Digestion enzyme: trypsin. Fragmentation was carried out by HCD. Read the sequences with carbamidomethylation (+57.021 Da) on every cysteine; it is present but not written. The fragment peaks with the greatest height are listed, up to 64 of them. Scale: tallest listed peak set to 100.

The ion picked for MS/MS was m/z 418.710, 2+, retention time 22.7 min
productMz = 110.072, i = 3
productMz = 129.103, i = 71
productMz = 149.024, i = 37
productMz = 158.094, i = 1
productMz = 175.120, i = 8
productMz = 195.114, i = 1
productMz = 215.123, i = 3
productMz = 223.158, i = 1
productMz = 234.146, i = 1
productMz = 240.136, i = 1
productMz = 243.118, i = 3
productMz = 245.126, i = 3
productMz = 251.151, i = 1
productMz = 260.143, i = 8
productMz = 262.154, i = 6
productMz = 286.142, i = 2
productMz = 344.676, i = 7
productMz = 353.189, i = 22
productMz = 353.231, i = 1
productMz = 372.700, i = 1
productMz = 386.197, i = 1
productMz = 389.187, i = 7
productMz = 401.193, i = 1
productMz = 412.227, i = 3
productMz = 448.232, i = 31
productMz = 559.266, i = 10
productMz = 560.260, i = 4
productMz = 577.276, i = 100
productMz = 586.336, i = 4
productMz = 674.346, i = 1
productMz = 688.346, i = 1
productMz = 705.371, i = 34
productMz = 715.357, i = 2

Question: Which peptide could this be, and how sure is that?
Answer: MKEWSR
Estimated probability: 99%
Other contenders: n/a

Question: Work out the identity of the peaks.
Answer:
- 175.120: y1
- 262.154: y2
- 448.232: y3
- 577.276: y4
- 705.371: y5
- 353.189: y5(2+)
- 260.143: b2
- 389.187: b3
- 158.094: y1-NH3
- 245.126: y2-NH3
- 559.266: y4-H2O
- 688.346: y5-NH3
- 344.676: y5-NH3(2+)
- 243.118: b2-NH3

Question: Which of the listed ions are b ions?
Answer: b2 and b3.

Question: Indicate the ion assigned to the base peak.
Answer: That peak, m/z 577.276, is y4: the last 4 residues (EWSR), charge 1+.

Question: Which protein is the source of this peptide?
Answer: NADH dehydrogenase [ubiquinone] 1 beta subcomplex subunit 11, mitochondrial (NDUFB11, Q9NX14), residues 114 to 119.